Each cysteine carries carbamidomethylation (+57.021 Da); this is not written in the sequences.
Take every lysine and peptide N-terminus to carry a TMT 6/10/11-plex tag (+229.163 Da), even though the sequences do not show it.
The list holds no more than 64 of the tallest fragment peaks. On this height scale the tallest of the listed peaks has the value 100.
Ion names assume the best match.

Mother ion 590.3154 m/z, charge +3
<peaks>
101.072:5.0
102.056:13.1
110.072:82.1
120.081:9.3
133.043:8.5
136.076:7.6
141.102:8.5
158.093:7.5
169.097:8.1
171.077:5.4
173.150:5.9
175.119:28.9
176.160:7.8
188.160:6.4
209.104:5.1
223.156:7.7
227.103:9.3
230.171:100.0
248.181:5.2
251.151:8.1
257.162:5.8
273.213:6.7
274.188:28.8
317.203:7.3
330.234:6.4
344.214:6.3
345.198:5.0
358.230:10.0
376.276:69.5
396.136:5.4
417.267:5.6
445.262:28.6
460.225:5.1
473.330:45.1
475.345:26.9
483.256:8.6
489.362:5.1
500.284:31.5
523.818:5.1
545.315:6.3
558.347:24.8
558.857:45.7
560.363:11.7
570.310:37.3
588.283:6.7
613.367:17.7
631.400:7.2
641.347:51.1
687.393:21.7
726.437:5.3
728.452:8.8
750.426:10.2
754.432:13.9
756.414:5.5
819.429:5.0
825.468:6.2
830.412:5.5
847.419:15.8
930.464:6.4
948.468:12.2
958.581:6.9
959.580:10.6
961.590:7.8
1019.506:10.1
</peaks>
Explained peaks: 175.119 y1 | 274.188 y2 | 500.284 y4 | 613.367 y5 | 750.426 y6 | 344.214 b1 | 445.262 b2 | 558.347 b3 | 687.393 b4 | 847.419 b5 | 948.468 b6 | 1019.506 b7 | 158.093 y1-NH3 | 257.162 y2-NH3 | 483.256 y4-NH3 | 930.464 b6-H2O | 417.267 a2 | 819.429 a5 | 102.056 imm. E | 110.072 imm. H | 133.043 imm. C(cam) | 230.171 whole tag
First choice: NTLECTAHLPEVR
Assignment confidence: very strong, 99%
Error: +5.8 ppm
Backbone bonds with an ion: 11 of 12
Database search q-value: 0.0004
Protein: Protein-lysine methyltransferase METTL21C (Mettl21c, Q8BLU2)
Residues: 140-152
Organism: Mus musculus
Residues the ladder does not order: P10-E11

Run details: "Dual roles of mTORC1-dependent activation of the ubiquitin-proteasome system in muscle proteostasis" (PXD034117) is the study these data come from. Sample from Mus musculus. For digestion, trypsin was used. The experiment used Q Exactive HF as its mass spectrometer.